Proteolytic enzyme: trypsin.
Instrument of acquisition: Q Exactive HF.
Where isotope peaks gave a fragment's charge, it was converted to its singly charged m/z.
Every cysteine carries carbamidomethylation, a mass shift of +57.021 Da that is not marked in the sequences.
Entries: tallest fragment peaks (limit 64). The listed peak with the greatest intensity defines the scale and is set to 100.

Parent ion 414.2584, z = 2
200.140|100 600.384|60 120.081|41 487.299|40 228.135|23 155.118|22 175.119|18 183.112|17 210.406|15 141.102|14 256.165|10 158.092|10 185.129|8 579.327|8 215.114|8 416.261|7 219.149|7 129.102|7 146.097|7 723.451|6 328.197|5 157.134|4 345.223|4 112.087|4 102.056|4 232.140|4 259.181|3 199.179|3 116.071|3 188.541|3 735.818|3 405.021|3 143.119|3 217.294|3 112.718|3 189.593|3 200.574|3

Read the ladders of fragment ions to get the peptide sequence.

The precursor's neutral mass is 826.502 Da, given m/z 414.2584 and charge 2+.

Reading the y ions from the C-terminus, with water plus a proton (19.018) as the start:
y1 175.119: +156.101 = R
y2 232.140: +57.021 = G
y3 345.223: +113.083 = L/I
y4 416.261: +71.038 = A
y5 487.299: +71.038 = A
y6 600.384: +113.085 = L/I
The last y ion falls 227.13 short of MH+, which corresponds to tentatively A + R, or L/I + N, or Q + V, order unknown

What the steps support is [227.13]LAALGR; they leave the rest open. L = Leu or Ile.

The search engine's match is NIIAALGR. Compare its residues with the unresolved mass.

- NI: calculated 227.127, observed 227.13
Calculated mass 826.502 Da; observed 826.502 Da.

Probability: 99%
Annotation: 112.09 (imm R-NH3), 157.13 (internal IA-CO), 158.09 (y1-NH3+), 175.12 (y1+), 185.13 (internal IA), 200.14 (a2+), 215.11 (y2-NH3+), 228.14 (b2+), 232.14 (y2+), 256.17 (internal IAA), 328.20 (y3-NH3+), 345.22 (y3+), 416.26 (y4+), 487.30 (y5+), 600.38 (y6+)